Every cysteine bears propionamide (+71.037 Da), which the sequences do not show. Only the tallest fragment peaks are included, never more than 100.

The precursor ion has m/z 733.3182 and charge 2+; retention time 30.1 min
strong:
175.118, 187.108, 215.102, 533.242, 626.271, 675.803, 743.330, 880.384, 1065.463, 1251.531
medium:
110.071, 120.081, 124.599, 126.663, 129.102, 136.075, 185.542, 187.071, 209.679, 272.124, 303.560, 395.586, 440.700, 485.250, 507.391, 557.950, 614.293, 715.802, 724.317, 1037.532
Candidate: DVGEGQHEEFYR
Match confidence: almost certain
Explained intensity: 80%
Backbone bonds with an ion: 9 of 11
Protein's organism: Bos taurus
Stretches of unproven order: G5-Q6, F10-Y11
Ion assignments: {"y1": 175.118, "y3": 485.250, "y4": 614.293, "y5": 743.330, "y6": 880.384, "y6(2+)": 440.700, "y8": 1065.463, "y8(2+)": 533.242, "y10": 1251.531, "y10(2+)": 626.271, "y11(2+)": 675.803, "b2": 215.102, "b3": 272.124, "a2": 187.108, "precursor-H2O(2+)": 724.317, "internal GE": 187.071, "immonium H": 110.071, "immonium F": 120.081, "immonium Y": 136.075}

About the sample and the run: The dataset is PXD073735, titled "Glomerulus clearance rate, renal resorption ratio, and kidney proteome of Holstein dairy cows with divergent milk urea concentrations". Sampled organism(s): Bos taurus. Sample conditions: strain: German Holstein; material: kidney cortex and medulla; medium: total mixed ration, 15% crude protein. The proteins had been digested by trypsin. MS instrument: Q Exactive HF.